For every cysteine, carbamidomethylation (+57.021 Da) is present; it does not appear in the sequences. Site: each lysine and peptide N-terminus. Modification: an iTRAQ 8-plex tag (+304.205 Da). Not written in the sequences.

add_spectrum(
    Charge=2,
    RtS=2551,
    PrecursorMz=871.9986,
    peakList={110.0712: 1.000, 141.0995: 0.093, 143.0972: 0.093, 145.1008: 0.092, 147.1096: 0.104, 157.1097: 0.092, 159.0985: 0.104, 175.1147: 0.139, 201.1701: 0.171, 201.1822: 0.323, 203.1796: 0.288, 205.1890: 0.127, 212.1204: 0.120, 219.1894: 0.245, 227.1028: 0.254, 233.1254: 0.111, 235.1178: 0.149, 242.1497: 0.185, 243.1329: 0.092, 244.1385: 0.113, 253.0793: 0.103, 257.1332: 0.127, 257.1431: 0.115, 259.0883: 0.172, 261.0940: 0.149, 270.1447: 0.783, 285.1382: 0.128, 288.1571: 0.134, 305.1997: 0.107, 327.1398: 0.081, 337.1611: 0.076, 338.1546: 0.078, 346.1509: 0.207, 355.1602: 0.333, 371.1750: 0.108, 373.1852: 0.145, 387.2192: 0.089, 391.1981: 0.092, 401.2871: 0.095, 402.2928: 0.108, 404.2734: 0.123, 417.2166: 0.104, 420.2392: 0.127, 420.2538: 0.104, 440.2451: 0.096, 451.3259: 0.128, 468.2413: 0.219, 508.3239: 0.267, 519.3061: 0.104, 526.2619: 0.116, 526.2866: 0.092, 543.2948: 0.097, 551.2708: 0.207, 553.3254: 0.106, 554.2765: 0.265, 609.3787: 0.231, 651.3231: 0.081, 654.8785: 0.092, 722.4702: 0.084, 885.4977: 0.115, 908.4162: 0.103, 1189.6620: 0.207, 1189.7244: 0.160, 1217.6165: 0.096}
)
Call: VDSGGMGLLGTK
How sure: high, 90%
Modifications: only the fixed ones
Mass error: -1.8 ppm
Explained intensity: 6%
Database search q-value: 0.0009
Source protein: Roundabout homolog 4 (Robo4, Q80W87)
Protein positions: 11-22
Protein's organism: Rattus norvegicus
Measured neutral mass: 1741.983 Da
Matched peaks: 451.3259 = y1, 609.3787 = y3, 722.4702 = y4, 404.2734 = b1, 519.3061 = b2

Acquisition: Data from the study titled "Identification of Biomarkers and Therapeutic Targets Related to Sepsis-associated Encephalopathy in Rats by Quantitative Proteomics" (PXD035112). Source species: Rattus norvegicus. Digestion was done with trypsin. The measurements were made on TripleTOF 5600.